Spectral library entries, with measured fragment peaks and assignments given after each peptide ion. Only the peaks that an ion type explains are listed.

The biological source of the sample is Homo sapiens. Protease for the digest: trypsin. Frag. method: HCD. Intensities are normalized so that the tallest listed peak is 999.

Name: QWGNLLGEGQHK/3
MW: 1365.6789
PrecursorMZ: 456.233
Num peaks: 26
101.071 139 a(1)
102.055 97 Imm-E
110.071 207 Imm-H
129.102 34 y(1)-H2O
130.086 34 y(1)-NH3
147.113 135 y(1)
172.072 111 int. GN
266.161 32 y(2)-H2O
284.171 63 y(2)
285.155 63 int. GNL
297.134 29 b(2)-H2O
298.118 157 b(2)-NH3
328.161 120 y(6)++
384.702 50 y(7)++
441.245 49 y(8)++
468.197 187 b(4)-H2O
469.250 153 y(4)
486.209 113 b(4)
526.776 141 y(10)++
581.282 502 b(5)-H2O
582.264 197 b(5)-NH3
598.293 59 y(5)
599.293 160 b(5)
637.305 65 y(6)-H2O
655.315 999 y(6)
768.399 281 y(7)
How sure: high

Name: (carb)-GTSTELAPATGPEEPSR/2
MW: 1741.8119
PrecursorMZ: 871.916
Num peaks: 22
271.104 36 b(3)-H2O
289.114 20 b(3)
359.204 59 y(3)
372.151 83 b(4)-H2O
390.162 26 b(4)
415.219 19 int. TELA
488.248 10 y(4)
501.194 310 b(5)-H2O
519.205 189 b(5)
520.756 16 y(10)++
614.279 37 b(6)-H2O
632.289 238 b(6)
685.317 27 b(7)-H2O
703.326 74 b(7)
714.342 36 y(6)
771.364 79 y(7)
943.450 21 y(9)
1022.492 25 y(10)-H2O
1040.502 999 y(10)
1111.539 225 y(11)
1224.624 85 y(12)
1353.669 18 y(13)
How sure: high

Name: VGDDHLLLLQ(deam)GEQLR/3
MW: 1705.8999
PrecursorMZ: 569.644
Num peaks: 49
101.072 44 Imm-Q
102.056 201 Imm-E
110.072 59 Imm-H
129.103 45 a(2)
157.098 33 b(2)
158.093 28 y(1)-NH3
159.077 48 int. Q(deam)G-CO
175.120 210 y(1)
187.072 58 int. Q(deam)G
199.181 100 int. LL-CO
215.140 110 int. LQ(deam)-CO
227.177 52 int. LL
242.152 12 int. QL
243.135 79 int. LQ(deam)
251.152 21 int. HL
253.094 28 int. DH
271.177 32 y(2)-NH3
288.204 119 y(2)
315.132 58 int. GEQ
366.179 28 int. DHL
368.122 23 int. DDH
375.693 22 b(7)++
399.237 65 y(3)-NH3
416.263 205 y(3)
425.143 70 int. GDDH
479.263 30 int. DHLL
481.207 22 int. DDHL
496.217 49 a(5)
524.212 111 b(5)
545.307 105 y(4)
602.329 999 y(5)
609.302 59 a(6)
619.287 19 b(6)-H2O
637.297 251 b(6)
713.361 170 y(6)-H2O
722.387 92 a(7)
731.372 867 y(6)
750.382 508 b(7)
795.423 25 y(14)-H2O++
804.430 41 y(14)++
804.929 73 y(14)++ 13C
835.471 70 a(8)
844.456 343 y(7)
863.467 547 b(8)
957.541 129 y(8)
976.553 100 b(9)
1052.615 26 y(9)-H2O
1070.627 107 y(9)
1183.704 38 y(10)
How sure: high

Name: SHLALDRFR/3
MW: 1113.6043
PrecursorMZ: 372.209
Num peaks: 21
110.071 488 Imm-H
112.087 66 Imm-R-NH3
120.081 126 Imm-F
158.092 35 y(1)-NH3
175.119 220 y(1)
197.103 180 a(2)
207.088 57 b(2)-H2O
225.098 524 b(2)
239.647 365 y(3)++
304.176 34 y(2)-H2O
322.186 119 y(2)
338.182 63 b(3)
343.197 295 y(8)+++
345.190 33 y(5)-NH3++
353.703 51 y(5)++
389.221 459 y(6)++
445.763 999 y(7)++
461.261 58 y(3)-NH3
576.288 186 y(4)-NH3
689.371 156 y(5)-NH3
760.409 148 y(6)-NH3
How sure: high